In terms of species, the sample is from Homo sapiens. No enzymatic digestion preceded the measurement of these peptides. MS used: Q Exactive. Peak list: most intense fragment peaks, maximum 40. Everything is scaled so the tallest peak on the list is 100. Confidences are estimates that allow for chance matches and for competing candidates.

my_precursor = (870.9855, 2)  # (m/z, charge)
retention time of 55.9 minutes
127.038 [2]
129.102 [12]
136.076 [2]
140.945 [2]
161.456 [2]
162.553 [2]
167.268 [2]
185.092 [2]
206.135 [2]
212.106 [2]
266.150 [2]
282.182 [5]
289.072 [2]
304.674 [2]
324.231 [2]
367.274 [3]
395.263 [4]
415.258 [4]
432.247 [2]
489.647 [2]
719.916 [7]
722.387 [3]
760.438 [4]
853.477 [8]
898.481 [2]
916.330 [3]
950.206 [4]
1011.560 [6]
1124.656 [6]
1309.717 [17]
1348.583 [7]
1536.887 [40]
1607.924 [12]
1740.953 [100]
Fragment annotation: y4 = 432.25, b2 +SP = 185.09, b8 = 898.48, b9 +I = 1011.56, b10 +L = 1124.66, b13 +GGA = 1309.72, b15 +KV = 1536.89, b16 +A = 1607.92, b15-NH3^2 = 760.44, precursor = 1740.95
Match: SPERPFLAILGGAKVAD
Assignment confidence: good, 90%
Calculated mass: 1739.9570 Da
Share of listed intensity explained: 69%
Bonds covered: 7 of 16
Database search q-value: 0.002
Residues whose order the peaks leave open: S1-P2, E3-A8, G11-A13, K14-V15